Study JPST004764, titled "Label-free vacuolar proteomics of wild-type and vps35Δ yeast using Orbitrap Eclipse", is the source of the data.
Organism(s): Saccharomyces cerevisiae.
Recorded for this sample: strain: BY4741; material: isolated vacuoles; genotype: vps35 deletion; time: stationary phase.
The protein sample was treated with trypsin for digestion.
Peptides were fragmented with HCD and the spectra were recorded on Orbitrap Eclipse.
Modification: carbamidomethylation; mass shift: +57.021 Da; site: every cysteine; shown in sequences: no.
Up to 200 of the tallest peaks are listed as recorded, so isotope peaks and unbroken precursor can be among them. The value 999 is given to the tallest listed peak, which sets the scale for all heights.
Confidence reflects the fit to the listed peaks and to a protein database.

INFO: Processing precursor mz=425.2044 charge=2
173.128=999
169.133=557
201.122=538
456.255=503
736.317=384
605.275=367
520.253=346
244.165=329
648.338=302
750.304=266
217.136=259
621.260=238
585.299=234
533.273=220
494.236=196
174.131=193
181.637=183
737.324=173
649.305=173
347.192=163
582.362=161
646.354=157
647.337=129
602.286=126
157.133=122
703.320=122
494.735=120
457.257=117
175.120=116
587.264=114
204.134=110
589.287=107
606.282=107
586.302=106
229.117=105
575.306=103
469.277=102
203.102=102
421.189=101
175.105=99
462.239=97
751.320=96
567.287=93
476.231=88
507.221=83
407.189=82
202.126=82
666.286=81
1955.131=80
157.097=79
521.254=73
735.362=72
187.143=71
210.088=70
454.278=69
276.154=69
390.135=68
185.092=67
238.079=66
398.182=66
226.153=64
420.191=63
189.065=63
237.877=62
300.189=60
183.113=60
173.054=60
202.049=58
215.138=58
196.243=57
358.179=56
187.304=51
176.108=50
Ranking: {"LMEEAEK": 0.90}
Mods: none
Chemical formula: C35H60N8O14S
Error: -0.8 ppm
Intensity explained: 15%
Cleavages seen: 5 of 6
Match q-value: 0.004
Source protein: Uncharacterized protein YGL108C (YGL108C, P53139)
Neutral mass: 848.394 Da
Order not shown by the fragments: E6-K7
Peak labels: 276.154 is y2, 347.192 is y3, 476.231 is y4, 605.275 is y5, 736.317 is y6, 587.264 is y5-18, 217.136 is a2, 606.282 is y5 13C, 737.324 is y6 13C